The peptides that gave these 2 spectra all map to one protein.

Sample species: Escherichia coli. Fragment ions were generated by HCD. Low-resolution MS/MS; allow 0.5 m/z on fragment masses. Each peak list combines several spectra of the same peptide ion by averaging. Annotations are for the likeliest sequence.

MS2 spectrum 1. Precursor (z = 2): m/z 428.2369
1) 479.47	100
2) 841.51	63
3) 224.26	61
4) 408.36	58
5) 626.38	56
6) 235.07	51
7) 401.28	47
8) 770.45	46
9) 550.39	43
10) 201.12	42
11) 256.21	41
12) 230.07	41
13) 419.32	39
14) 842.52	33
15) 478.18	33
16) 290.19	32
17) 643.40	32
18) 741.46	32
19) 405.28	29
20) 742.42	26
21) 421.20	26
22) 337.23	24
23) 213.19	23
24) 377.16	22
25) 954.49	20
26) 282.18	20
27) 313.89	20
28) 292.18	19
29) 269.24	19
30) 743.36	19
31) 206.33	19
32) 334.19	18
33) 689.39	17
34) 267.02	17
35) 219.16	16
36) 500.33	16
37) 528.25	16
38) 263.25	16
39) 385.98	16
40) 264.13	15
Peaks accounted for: 337.23 y_3, 408.36 y_4, 479.47 y_5, 626.38 y_6, 313.89 y_6^2, 741.46 y_7, 230.07 b_3, 377.16 b_4, 419.32 precursor-18^2
Candidate peptides:
* GGDFAAL(+6.02)AK (99%)

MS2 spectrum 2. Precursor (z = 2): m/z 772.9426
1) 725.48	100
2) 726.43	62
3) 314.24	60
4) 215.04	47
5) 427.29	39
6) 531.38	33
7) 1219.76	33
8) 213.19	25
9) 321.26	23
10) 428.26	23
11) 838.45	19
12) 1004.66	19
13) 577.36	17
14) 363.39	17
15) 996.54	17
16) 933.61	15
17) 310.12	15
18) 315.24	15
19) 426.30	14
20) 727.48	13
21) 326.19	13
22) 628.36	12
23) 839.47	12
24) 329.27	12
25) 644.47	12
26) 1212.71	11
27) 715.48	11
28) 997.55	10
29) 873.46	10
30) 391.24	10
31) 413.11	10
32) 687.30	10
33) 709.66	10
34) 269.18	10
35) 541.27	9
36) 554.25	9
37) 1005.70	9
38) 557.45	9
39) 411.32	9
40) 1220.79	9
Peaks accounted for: 315.24 y_3, 531.38 y_5, 644.47 y_6, 715.48 y_7, 933.61 y_9, 1004.66 y_10, 1219.76 y_12, 213.19 b_2, 326.19 b_3, 413.11 b_4, 541.27 b_5, 996.54 b_10-18, 1212.71 b_12-18, 873.46 a_9, 1005.70 y_10+i, 1220.79 y_12+i
Candidate peptides:
* DPISQAAFALPL(+6.02)PAK (99%)

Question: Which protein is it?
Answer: Periplasmic chaperone PpiD (ppiD, P0ADY1).

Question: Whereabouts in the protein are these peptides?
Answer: GGDFAALAK (292-300), DPISQAAFALPLPAK (538-552).

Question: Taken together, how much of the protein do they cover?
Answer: Residues covered: 24; residues in the protein: 623; coverage: 4%.